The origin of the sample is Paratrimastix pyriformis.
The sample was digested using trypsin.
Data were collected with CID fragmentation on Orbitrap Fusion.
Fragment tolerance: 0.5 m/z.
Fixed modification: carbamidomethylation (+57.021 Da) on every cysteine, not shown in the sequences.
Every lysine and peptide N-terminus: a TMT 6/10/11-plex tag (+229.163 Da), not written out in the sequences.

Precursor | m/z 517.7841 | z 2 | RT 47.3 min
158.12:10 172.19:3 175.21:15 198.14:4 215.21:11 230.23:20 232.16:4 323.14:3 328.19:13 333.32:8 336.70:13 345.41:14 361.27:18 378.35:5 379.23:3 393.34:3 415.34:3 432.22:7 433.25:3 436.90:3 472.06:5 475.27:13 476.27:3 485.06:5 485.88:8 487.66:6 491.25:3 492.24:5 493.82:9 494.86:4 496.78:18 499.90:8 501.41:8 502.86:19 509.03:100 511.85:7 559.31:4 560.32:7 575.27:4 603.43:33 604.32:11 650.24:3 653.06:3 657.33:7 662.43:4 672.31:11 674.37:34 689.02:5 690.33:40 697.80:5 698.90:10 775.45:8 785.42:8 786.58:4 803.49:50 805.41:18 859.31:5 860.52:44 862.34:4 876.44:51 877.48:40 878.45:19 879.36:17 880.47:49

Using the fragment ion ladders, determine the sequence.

The 2+ precursor at m/z 517.7841 corresponds to a neutral mass of 1033.554 Da.

From a start of water plus a proton (19.018), the y ions read from the C-terminal end:
y1 175.21: +156.19 = R
y2 232.16: +56.95 = G
y3 345.41: +113.25 = L/I
y4 432.22: +86.81 = S
y5 560.32: +128.10 = Q
y6 674.37: +114.05 = N
Delta mass, final y ion to intact peptide (MH+): 360.19 = M with the terminal +229.16

Series: b; read from: N-terminus; start: a proton (1.007):
b1 361.27: +360.26 = M with the terminal +229.16
b2 475.27: +114.00 = N
b3 603.43: +128.16 = Q
b4 690.33: +86.90 = S
b5 803.49: +113.16 = L/I
b6 860.52: +57.03 = G
What is left from the last b ion to MH+ less water: 156.03 = R

Calculated mass 1033.554 Da; matched peptide MNQSLGR. These steps cannot tell L from I.

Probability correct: 0.99
Identified fragments: {"509.03": "precursor-H2O++", "803.49": "b(5)", "860.52": "b(6)", "690.33": "b(4)", "674.37": "y(6)", "603.43": "b(3)", "361.27": "b(1)", "175.21": "y(1)", "345.41": "y(3)", "475.27": "b(2)", "328.19": "y(3)-NH3", "215.21": "y(2)-NH3", "672.31": "b(4)-H2O", "604.32": "b(3) iso1", "158.12": "y(1)-NH3", "333.32": "a(1)", "775.45": "a(5)", "785.42": "b(5)-H2O", "432.22": "y(4)", "560.32": "y(5)", "657.33": "y(6)-NH3", "662.43": "a(4)", "232.16": "y(2)", "415.34": "y(4)-NH3", "476.27": "b(2) iso1"}